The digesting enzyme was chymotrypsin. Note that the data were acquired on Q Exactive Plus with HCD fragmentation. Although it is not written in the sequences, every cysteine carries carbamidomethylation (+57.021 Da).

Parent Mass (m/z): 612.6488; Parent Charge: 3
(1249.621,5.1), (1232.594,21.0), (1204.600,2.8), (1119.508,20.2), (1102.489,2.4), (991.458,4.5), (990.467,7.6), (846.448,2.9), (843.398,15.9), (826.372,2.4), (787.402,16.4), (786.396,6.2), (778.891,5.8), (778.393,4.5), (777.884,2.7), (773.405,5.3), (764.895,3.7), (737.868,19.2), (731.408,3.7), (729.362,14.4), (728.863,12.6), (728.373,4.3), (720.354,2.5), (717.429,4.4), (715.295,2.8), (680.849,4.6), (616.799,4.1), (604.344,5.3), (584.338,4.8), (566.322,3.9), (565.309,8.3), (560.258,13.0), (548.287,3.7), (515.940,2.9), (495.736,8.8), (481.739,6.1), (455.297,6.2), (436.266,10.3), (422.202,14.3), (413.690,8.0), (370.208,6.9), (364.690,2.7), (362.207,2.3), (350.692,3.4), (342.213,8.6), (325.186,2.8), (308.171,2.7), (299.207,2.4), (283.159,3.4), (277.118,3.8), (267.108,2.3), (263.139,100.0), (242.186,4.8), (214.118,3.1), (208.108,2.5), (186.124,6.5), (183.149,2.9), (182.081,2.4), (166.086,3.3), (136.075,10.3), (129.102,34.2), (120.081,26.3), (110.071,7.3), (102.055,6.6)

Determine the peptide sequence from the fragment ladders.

The precursor ion at m/z 612.6488 carries charge 3+, so its neutral mass is 1834.925 Da.

For the y series, read from the C-terminus and start from water plus a proton (19.018):
y1 166.086: +147.068 = F
y2 263.139: +97.053 = P
y3 362.207: +99.068 = V
y5 604.344: +242.137 = a gap that fits E + L/I, or K + N (order open)
y6 717.429: +113.085 = L/I
Spacing between the final y ion and MH+: 1118.50 = a gap, not read here

b-ion series, N-terminus onward, starting at 1.007 (a proton):
b2 186.124: +185.117 = a gap that fits G + K (order open)
b3 299.207: +113.083 = L/I
b4 436.266: +137.059 = H
b5 565.309: +129.043 = E
b6 728.373: +163.064 = Y
b7 843.398: +115.025 = D
b8 990.467: +147.069 = F
b9 1119.508: +129.041 = E
b10 1232.594: +113.086 = L/I

These steps get as far as [gap 185.117]LHEYDFEL[gap 242.137]VPF, leaving the gaps open. Mass does not tell L from I, so L stands for either.

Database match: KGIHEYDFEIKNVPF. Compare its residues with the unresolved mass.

The gap of 185.117 is KG, calculated 185.116.
The gap of 242.137 is KN, calculated 242.138.
Total: 1834.925 Da calculated, 1834.925 Da from the precursor.

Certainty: 0.99
Marked peaks: 263.139 [y2+]; 120.081 [imm. F]; 1232.594 [b10+]; 1119.508 [b9+]; 737.868 [b12++]; 787.402 [b13++]; 843.398 [b7+]; 729.362 [b12-NH3++]; 422.202 [b7++]; 560.258 [b9++]; 728.863 [b12-H2O++]; 136.075 [imm. Y]; 436.266 [b4+]; 495.736 [b8++]; 342.213 [KNV internal]; 565.309 [b5+]; 413.690 [b7-NH3++]; 990.467 [b8+]; 110.071 [imm. H]; 102.055 [imm. E]; 186.124 [b2+]; 455.297 [IKNV internal]; 778.891 [b13-NH3++]; 604.344 [y5+]; 242.186 [IK internal]; 680.849 [b11++]; 778.393 [b13-H2O++]; 717.429 [y6+]; 728.373 [b6+]; 616.799 [b10++]; 277.118 [FE internal]; 548.287 [b5-NH3+]; 283.159 [b5++]; 166.086 [y1+]; 214.118 [NV internal]; 1204.600 [a10+]; 308.171 [GIH internal]; 364.690 [b6++]; 1102.489 [b9-NH3+]; 299.207 [b3+]; 826.372 [b7-NH3+]; 267.108 [HE internal]; 362.207 [y3+]